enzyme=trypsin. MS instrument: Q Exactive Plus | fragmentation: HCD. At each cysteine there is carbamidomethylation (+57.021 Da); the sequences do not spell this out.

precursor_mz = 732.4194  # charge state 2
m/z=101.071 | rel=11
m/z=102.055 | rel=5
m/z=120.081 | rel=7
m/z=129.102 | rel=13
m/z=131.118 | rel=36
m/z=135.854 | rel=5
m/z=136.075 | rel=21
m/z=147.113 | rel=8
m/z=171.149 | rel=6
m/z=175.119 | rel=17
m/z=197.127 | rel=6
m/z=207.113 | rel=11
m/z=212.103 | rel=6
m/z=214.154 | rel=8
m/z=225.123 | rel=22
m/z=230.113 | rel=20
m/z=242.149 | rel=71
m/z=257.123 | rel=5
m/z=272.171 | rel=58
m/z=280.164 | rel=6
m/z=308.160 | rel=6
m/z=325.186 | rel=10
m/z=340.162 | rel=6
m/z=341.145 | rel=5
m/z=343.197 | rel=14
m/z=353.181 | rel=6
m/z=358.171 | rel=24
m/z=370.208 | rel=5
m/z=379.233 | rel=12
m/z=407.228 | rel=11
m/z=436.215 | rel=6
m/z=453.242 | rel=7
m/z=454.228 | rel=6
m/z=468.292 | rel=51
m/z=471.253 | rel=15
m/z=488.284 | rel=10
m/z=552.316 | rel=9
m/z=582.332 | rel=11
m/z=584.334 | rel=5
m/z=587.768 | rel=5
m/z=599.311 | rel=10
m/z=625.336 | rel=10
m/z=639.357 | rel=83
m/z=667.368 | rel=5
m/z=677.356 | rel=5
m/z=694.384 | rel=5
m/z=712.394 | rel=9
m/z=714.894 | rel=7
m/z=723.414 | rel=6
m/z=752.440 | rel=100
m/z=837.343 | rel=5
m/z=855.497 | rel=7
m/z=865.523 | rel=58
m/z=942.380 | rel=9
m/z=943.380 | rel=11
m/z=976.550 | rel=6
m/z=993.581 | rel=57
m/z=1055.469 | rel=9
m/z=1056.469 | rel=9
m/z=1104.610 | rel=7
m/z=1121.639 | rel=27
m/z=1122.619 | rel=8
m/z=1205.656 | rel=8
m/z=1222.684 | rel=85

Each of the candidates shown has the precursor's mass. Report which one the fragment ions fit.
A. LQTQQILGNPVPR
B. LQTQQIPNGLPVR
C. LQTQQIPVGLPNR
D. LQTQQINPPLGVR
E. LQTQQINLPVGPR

Answer: A

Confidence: very high
Assignments:
- y1, 175.12
- y2, 272.17
- y4, 468.29
- y5, 582.33
- y6, 639.36
- y7, 752.44
- y8, 865.52
- y9, 993.58
- y10, 1121.64
- y11, 1222.68
- b2, 242.15
- b3, 343.20
- b4, 471.25
- b5, 599.31
- b6, 712.39
- y9-NH3, 976.55
- y10-NH3, 1104.61
- y11-NH3, 1205.66
- y12-NH3^2+, 667.37
- b2-NH3, 225.12
- b3-H2O, 325.19
- b4-H2O, 453.24
- b4-NH3, 454.23
- b6-H2O, 694.38
- a2, 214.15
- prec-H2O^2+, 723.41
- internal PV, 197.13
- internal NP, 212.10
- internal QT, 230.11
- internal QQ, 257.12
- internal QTQ-H2O, 340.16
- internal QTQ, 358.17
- internal QQI, 370.21
- immonium Q, 101.07